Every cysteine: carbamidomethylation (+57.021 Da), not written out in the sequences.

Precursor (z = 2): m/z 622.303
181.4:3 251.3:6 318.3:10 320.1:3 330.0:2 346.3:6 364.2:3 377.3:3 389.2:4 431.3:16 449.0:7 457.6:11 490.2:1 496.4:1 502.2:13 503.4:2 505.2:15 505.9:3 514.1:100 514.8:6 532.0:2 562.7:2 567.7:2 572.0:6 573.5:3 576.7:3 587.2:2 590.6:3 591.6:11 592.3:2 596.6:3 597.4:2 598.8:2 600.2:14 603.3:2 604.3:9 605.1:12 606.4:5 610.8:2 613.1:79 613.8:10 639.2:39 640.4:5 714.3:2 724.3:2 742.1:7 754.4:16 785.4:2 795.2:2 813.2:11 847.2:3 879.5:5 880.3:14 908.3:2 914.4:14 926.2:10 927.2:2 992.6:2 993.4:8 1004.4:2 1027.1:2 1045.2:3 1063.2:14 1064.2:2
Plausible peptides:
- TDLCDHALHR(+6.02) (firm, 99%)
Molecular formula: C44[13C]6H80N18O17S; Matched intensity: 69%; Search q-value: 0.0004; Taxon: Mus musculus; Observed mass: 1242.591 Da; Residues whose order the peaks leave open: T1-D2
Labelled peaks:
y2: 318.3
y5 2+: 320.1
y3: 431.3
y7 2+: 457.6
y4: 502.2
y4 13C: 503.4
y8-H2O 2+: 505.2
y8 2+: 514.1
b5-H2O: 587.2
b5: 605.1
precursor-H2O 2+: 613.1
y5: 639.2
y5 13C: 640.4
b6-H2O: 724.3
b6: 742.1
y6: 754.4
b7: 813.2
y7: 914.4
b8: 926.2
b8 13C: 927.2
b9: 1063.2
b9 13C: 1064.2

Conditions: The analysed material came from Mus musculus. Proteolysis was carried out with trypsin. Spectra were acquired on LTQ Orbitrap. Fragment tolerance: 0.5 m/z.